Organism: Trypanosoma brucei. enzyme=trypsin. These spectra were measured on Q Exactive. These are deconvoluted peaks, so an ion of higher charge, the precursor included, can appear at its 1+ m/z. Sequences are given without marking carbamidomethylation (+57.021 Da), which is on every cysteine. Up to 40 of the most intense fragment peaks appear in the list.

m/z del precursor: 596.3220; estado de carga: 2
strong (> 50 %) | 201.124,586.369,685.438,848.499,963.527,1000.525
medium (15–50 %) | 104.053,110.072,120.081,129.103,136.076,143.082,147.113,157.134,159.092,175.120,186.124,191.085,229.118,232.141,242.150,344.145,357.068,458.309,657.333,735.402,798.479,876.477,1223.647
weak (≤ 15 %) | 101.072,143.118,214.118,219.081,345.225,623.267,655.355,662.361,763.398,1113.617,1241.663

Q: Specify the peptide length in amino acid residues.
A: It contains 10 residues.

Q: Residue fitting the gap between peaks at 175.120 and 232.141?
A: The gap comes to 57.021. The residue that fits is glycine (G), residue mass 57.021.

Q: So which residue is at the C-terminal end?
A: The residue is arginine (R).

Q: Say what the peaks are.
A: y(1) 175.120; y(2) 232.141; y(3) 345.225; y(4) 458.309; y(5) 586.369; y(6) 685.438; y(7) 848.499; y(8) 963.527; b(2) 229.118; b(3) 344.145; a(2) 201.124; int. QL 242.150; Imm-Q 101.072; Imm-Y 136.076

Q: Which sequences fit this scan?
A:
1) DLDYVQLLGR, high, 99%

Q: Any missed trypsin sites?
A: Zero missed sites.

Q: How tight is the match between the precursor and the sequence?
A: -0.1 ppm, based on a calculated m/z of 596.3220.

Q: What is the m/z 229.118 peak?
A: m/z 229.118 is b(2): the first 2 residues (DL), charge 1+.

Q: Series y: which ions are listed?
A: y1, y2, y3, y4, y5, y6, y7 and y8.